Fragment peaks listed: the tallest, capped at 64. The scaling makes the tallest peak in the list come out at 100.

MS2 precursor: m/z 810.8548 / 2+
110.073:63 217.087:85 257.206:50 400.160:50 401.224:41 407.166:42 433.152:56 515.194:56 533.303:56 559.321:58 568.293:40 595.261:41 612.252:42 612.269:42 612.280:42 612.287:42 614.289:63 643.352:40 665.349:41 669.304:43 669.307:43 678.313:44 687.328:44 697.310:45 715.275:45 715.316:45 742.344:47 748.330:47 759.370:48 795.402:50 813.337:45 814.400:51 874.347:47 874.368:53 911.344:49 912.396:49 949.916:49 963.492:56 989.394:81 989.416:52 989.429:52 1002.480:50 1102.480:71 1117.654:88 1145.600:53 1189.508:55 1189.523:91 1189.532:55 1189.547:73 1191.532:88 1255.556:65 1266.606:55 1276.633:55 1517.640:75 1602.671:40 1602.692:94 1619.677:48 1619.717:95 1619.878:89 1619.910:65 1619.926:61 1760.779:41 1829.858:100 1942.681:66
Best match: TDNTSLDDFHVNGGE (0.99)
PTMs: none
Molecular formula: C66H97N19O29
Theoretical neutral mass: 1619.6700 Da
Explained intensity: 13%
Bond coverage: 5 of 14
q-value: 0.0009
Measured neutral mass: 1619.695 Da
Stretches of unproven order: T1-T4, D8-F9, H10-E15
Peak annotations:
y9: 989.394
y10: 1102.480
b6-18: 614.289
immonium H: 110.073
y11: 1189.508
y8: 874.368
y6: 612.269
y11^2: 595.261

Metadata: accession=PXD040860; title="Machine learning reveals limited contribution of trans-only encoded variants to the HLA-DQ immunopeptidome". Source organism: Homo sapiens. Sample details: run type: fraction series; strain: IHW09063; material: HLA-homozygous B lymphoblastoid cells; medium: RPMI with 15% fetal bovine serum and sodium pyruvate; extract: HLA-DQ-bound peptides (SPVL3 antibody affinity eluate); fraction: RP-HPLC fraction 20. Digestion protocol: none (no protease). Recorded on TripleTOF 5600.